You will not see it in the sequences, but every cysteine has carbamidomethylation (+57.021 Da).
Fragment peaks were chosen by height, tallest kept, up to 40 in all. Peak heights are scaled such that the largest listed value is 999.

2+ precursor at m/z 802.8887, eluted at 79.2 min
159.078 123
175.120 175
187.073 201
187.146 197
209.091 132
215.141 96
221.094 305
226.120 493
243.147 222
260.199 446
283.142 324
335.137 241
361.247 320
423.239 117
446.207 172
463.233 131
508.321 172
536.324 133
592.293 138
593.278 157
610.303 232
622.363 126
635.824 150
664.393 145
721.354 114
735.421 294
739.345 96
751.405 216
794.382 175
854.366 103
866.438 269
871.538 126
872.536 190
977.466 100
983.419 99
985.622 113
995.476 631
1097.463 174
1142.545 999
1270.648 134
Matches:
  YGNKFEDENFTLK [99%]
Elemental formula: C73H105N17O24 | Mass error: +6.9 ppm | Backbone bonds with an ion: 11 of 12 | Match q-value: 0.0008 | Precursor neutral mass: 1603.763 Da | Specificity: one end was not made by the enzyme
Annotation:
260.199 y2
361.247 y3
508.321 y4
622.363 y5
751.405 y6
866.438 y7
995.476 y8
1142.545 y9
1270.648 y10
635.824 y10++
721.354 y12++
221.094 b2
335.137 b3
463.233 b4
610.303 b5
739.345 b6
854.366 b7
983.419 b8
1097.463 b9
977.466 y8-H2O
446.207 b4-NH3
592.293 b5-H2O
593.278 b5-NH3
794.382 precursor-NH3++
187.146 int(TL-CO)
215.141 int(TL)
243.147 int(NK)

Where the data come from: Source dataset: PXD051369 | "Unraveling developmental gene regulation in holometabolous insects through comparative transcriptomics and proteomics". Organism(s): Bombyx mori. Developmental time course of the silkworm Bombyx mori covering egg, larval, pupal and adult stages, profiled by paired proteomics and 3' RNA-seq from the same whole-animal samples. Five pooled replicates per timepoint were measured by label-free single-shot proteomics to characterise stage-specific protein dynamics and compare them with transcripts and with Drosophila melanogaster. The sample: material: whole animal; time: egg, freshly laid (white); stage: egg. Proteolysis was carried out with trypsin. Acquisition: HCD on Orbitrap Exploris 480.